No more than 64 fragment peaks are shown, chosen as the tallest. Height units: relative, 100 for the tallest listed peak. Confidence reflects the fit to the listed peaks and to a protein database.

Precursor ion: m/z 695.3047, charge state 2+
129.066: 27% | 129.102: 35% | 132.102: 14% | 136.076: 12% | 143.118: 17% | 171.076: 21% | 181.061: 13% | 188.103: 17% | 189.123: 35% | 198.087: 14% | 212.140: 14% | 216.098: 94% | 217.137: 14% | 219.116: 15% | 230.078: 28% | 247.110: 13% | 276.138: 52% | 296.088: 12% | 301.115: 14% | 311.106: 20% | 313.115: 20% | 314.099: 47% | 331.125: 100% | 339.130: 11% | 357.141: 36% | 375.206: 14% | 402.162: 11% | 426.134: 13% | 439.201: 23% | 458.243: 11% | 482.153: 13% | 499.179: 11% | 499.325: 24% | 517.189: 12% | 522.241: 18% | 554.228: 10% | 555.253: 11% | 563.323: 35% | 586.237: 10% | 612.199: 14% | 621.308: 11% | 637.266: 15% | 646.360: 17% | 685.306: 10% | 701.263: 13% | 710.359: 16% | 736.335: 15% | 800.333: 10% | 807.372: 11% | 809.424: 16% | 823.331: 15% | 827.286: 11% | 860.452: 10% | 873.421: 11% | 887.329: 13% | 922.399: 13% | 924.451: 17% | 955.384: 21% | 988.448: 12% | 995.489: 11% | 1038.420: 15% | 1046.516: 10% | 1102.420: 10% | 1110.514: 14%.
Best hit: TNDADYM[+15.9949]KM[+15.9949]VGL
Probability: 99%
Chemical formula: C57H92N14O22S2; Precursor error: -0.3 ppm; Bond coverage: 10 of 11; From protein: Glutamate dehydrogenase (gdh-1, Q23621); Organism: Caenorhabditis elegans; Observed mass: 1388.595 Da; Order not fixed by the main ion series: T1-N2
Ion assignments:
132.102: y1
189.123: y2
563.323: y5
710.359: y6
873.421: y7
988.448: y8
216.098: b2
331.125: b3
402.162: b4
517.189: b5
827.286: b7
955.384: b8
1102.420: b9
499.325: y5-64
646.360: y6-64
809.424: y7-64
924.451: y8-64
995.489: y9-64
1110.514: y10-64
198.087: b2-18
313.115: b3-18
314.099: b3-17
499.179: b5-18
1038.420: b9-64
188.103: a2
219.116: internal M[+15.9949]V-28
230.078: internal ND
247.110: internal M[+15.9949]V
276.138: internal M[+15.9949]K
301.115: internal NDA
311.106: internal YM[+15.9949]
375.206: internal KM[+15.9949]V
426.134: internal DYM[+15.9949]
439.201: internal YM[+15.9949]K
522.241: internal M[+15.9949]KM[+15.9949]V
554.228: internal DYM[+15.9949]K
586.237: internal YM[+15.9949]KM[+15.9949]
136.076: immonium Y

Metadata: Sample organism: Caenorhabditis elegans. Recorded for this sample: strain: syp-4::ha(ie29); gfp::cosa-1(meIs8); genotype: HA-tagged SYP-4, GFP-tagged COSA-1; material: meiotic nuclei from germline; time: young adult (48 hours after L1); medium: peptone-enriched nematode growth medium with E. coli OP50; treatment: bait: anti-HA antibody (SYP-4::HA); extract: anti-HA immunoprecipitation, in-gel digestion. Digestion of the proteins employed chymotrypsin.